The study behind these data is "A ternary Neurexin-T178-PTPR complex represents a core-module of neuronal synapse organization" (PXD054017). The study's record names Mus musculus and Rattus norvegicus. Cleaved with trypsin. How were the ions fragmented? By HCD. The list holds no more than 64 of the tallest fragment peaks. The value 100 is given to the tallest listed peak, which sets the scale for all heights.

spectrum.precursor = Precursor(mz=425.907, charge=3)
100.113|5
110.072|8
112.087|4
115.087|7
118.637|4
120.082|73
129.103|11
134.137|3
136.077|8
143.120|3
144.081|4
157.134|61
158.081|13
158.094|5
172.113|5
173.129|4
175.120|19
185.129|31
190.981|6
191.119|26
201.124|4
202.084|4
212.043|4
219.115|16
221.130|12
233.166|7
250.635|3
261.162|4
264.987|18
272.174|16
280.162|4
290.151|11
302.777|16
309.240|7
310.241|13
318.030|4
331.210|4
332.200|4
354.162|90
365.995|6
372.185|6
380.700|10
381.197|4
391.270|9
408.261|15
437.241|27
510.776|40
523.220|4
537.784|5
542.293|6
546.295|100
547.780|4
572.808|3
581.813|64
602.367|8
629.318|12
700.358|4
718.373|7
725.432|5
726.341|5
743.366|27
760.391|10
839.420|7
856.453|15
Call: LAAFLNSMRPR
Match probability: 99%
Chemical formula: C56H94N18O14S
Calculated mass: 1274.6918 Da
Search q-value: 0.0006
Protein match: Fatty-acid amide hydrolase 1 (Faah, P97612)
Position in protein: 429-439
Order not fixed by the main ion series: N6-S7, M8-R9
Interpreted peaks: 112.087 is imm(R-NH3), 120.082 is imm(F), 157.134 is a2, 158.094 is y1-NH3, 175.120 is y1, 185.129 is b2, 191.119 is int. AF-CO, 202.084 is int. NS, 219.115 is int. AF, 233.166 is int. FL-CO, 261.162 is int. FL, 272.174 is y2, 280.162 is y4 2+, 290.151 is int. AAF, 332.200 is int. AFL, 372.185 is y6-NH3 2+, 380.700 is y6 2+, 437.241 is y7 2+, 510.776 is y8 2+, 537.784 is y9-NH3 2+, 542.293 is y4-NH3, 546.295 is y9 2+, 572.808 is y10-H2O 2+, 581.813 is y10 2+, 629.318 is y5-NH3, 743.366 is y6-NH3, 760.391 is y6, 856.453 is y7-NH3